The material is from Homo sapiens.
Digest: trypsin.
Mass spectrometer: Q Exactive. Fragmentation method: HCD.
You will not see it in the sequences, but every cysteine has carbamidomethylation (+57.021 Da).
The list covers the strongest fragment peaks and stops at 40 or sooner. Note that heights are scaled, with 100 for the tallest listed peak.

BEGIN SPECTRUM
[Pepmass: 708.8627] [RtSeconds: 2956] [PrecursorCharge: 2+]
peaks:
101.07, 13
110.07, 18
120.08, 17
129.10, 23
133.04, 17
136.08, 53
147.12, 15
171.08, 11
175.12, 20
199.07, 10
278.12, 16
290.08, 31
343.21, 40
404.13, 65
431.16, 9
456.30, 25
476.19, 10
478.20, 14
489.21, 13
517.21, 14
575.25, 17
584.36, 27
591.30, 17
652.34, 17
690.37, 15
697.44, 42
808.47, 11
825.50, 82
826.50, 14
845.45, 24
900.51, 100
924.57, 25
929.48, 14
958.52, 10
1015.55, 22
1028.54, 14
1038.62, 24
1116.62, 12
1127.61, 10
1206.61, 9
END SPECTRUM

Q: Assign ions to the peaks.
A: 147.12 [y1+ +K]; 478.20 [y4+ +CGN]; 591.30 [y5+ +L]; 690.37 [y6+ +V]; 900.51 [y8+ +PI]; 1127.61 [y10+ +NI]; 290.08 [b2+ +CE]; 404.13 [b3+ +N]; 517.21 [b4+ +I]; 129.10 [y1-H2O+]; 133.04 [a1+]; 489.21 [a4+]

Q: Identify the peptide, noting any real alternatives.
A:
  CENIPIVLCGNK	99%

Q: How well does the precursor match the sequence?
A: Theoretical m/z 708.8523; mass error +14.6 ppm.

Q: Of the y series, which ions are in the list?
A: y1, y4, y5, y6, y8 and y10.

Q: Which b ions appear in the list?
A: b2, b3 and b4.